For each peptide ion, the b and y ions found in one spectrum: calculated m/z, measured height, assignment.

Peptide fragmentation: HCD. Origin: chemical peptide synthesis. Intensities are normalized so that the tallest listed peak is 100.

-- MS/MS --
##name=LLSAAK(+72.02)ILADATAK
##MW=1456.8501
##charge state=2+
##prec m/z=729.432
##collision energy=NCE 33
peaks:
147.113:42 y1
218.150:15 y2
227.175:52 b2
314.207:29 b3
319.198:17 y3
385.245:20 b4
390.235:27 y4
456.282:14 b5
505.262:28 y5
576.299:54 y6
689.383:92 y7
802.467:100 y8
1002.583:57 y9
1073.620:49 y10
1144.657:41 y11
1231.689:79 y12

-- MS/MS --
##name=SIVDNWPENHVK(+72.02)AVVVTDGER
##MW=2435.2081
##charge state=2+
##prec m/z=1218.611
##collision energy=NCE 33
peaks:
175.119:22 y1
201.123:24 b2
300.192:11 b3
361.183:100 y3
415.219:10 b4
476.210:8 y4
529.262:10 b5
577.258:31 y5
676.326:32 y6
691.375:5 y12 2+
715.341:21 b6
748.397:10 y13 2+
775.394:34 y7
812.918:2 y14 2+
861.444:60 y15 2+
874.463:23 y8
930.486:2 b16 2+
945.500:44 y9
954.484:18 y16 2+
1011.506:9 y17 2+
1069.019:3 y18 2+
1118.553:5 y19 2+
1145.616:73 y10
1192.538:11 b10
1244.684:38 y11
1291.607:10 b11
1381.743:25 y12
1491.723:7 b12
1495.786:16 y13
1562.760:7 b13
1624.829:9 y14
1661.828:6 b14
1721.882:82 y15
1760.897:4 b15
1859.965:2 b16
1907.961:2 y16

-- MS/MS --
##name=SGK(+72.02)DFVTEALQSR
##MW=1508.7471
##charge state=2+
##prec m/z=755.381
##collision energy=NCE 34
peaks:
145.061:3 b2
175.119:13 y1
262.151:10 y2
345.177:45 b3
390.210:11 y3
460.204:23 b4
503.294:13 y4
574.331:23 y5
607.272:10 b5
703.373:23 y6
706.341:4 b6
804.421:100 y7
903.489:55 y8
1007.468:1 b9
1050.558:47 y9
1165.585:63 y10
1365.701:2 y11

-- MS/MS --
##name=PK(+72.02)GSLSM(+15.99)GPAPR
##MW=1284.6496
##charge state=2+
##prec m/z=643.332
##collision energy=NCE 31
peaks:
175.119:11 y1
272.172:18 y2
298.176:75 b2
343.209:2 y3
355.198:23 b3
440.262:3 y4
442.230:5 b4
497.283:24 y5
555.314:8 b5
594.806:20 y11 2+
642.346:9 b6
731.350:22 y7
844.435:10 y8
846.403:1 b8
931.467:12 y9
943.455:2 b9
988.488:100 y10
1014.492:5 b10
1188.604:16 y11

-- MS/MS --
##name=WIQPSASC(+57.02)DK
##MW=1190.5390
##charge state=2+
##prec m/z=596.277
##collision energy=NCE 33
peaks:
147.113:15 y1
262.140:4 y2
300.171:23 b2
382.666:3 y7 2+
422.170:12 y3
428.229:5 b3
509.202:20 y4
580.240:10 y5
667.272:18 y6
764.324:100 y7
892.383:8 y8
1005.467:8 y9